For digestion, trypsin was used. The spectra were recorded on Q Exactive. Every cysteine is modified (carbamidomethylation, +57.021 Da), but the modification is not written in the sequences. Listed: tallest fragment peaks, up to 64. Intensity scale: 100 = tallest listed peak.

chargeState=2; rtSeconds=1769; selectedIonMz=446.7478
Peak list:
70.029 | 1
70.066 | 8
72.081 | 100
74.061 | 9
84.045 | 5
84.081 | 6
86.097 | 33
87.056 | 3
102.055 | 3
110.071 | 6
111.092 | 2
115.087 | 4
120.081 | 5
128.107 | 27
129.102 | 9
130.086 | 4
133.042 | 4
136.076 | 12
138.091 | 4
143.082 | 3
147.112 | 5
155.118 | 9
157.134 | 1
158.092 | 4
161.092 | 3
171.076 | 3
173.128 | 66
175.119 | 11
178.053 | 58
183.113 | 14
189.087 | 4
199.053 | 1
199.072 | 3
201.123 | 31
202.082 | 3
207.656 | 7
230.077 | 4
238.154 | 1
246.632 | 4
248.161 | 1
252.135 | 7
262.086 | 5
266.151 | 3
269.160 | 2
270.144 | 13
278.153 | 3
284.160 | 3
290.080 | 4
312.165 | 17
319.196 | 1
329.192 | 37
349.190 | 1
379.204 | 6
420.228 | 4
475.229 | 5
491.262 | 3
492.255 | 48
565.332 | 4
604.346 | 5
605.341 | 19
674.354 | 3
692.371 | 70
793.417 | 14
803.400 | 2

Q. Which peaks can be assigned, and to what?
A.
immonium P	70.066
immonium V	72.081
immonium T	74.061
immonium L/I	86.097
immonium Y	136.076
y1-NH3	158.092
internal TS-CO	161.092
internal TS-H2O	171.076
a2	173.128
y1	175.119
b2-H2O	183.113
internal TS	189.087
b2	201.123
y4 2+	246.632
b3-H2O	270.144
y3-NH3	312.165
y3	329.192
y4-NH3	475.229
y4	492.255
y5	605.341
y6-H2O	674.354
y6	692.371
y7	793.417

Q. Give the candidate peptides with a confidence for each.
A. VTSIYPGR (0.99)
Further peaks fit a co-eluting peptide: CELAAAMK, charge 2, m/z 447.21; its peaks: y1 147.112, y2 278.153, b2 290.080, y3 349.190, y4 420.228, y5 491.262, y6 604.346